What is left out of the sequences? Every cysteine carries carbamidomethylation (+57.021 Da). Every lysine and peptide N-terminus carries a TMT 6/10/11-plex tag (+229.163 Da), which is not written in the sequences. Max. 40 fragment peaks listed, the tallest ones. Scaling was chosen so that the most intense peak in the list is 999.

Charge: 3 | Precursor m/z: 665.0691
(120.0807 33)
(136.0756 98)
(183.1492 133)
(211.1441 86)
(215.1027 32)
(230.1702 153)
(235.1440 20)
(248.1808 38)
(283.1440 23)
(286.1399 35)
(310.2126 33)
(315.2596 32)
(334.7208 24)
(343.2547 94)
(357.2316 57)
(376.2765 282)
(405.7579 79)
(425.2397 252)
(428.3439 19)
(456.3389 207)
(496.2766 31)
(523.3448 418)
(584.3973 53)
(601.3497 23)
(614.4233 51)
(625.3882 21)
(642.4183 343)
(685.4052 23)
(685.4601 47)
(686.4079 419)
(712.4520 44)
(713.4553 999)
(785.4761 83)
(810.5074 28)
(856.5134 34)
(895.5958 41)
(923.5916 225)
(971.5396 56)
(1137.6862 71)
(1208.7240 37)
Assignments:
ion	m/z
y1	376.2765
y2	523.3448
y3	686.4079
y4	785.4761
y5	856.5134
y6	971.5396
b1	343.2547
b2	456.3389
b3	642.4183
b4	713.4553
b5	810.5074
b6	923.5916
b8	1137.6862
b9	1208.7240
a1	315.2596
a2	428.3439
a3	614.4233
a4	685.4601
a6	895.5958
int PL-CO	183.1492
int PL	211.1441
int VD	215.1027
int VDA	286.1399
int PLV	310.2126
int PLVD	425.2397
int PLVDA	496.2766
immonium F	120.0807
immonium Y	136.0756
tag ion	230.1702
Peptide matches:
1. LLWAPLVDAVYFK: 0.99
PTMs: only the fixed ones
Chemical formula: C94[13C]8H155N17[15N]2O21
Monoisotopic mass: 1992.1854 Da
Precursor mass error: +0.0 ppm
Bonds covered: 12 of 12
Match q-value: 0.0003
From protein: Acetyl-coenzyme A transporter 1 (Slc33a1, Q6AYY8)
Location: 123-135
Species: Rattus norvegicus
Observed mass: 1992.185 Da

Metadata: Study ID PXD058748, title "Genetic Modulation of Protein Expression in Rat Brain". Origin (species): Rattus norvegicus. The sample: material: whole brain. Protease for the digest: trypsin. Instrument used: Orbitrap Fusion. Fragmentation used: HCD.